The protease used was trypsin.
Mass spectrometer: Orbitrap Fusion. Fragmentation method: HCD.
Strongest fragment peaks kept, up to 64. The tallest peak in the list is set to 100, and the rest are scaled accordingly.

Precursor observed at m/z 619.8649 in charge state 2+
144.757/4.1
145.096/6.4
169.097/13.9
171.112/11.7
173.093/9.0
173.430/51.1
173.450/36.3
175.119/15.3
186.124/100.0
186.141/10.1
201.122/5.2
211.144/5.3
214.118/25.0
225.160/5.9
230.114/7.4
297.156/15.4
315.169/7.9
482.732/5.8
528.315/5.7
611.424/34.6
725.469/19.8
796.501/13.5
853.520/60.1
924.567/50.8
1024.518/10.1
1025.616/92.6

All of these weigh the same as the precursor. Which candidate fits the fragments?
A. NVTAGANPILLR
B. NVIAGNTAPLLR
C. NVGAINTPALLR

A - NVTAGANPILLR.

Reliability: 0.99
Labelled peaks: {"145.096": "int(TA-CO)", "173.093": "int(TA)", "175.119": "y1", "186.124": "a2", "201.122": "int(VT)", "211.144": "int(PI)", "214.118": "b2", "230.114": "int(TAG)", "297.156": "b3-H2O", "315.169": "b3", "611.424": "y5", "725.469": "y6", "796.501": "y7", "853.520": "y8", "924.567": "y9", "1025.616": "y10"}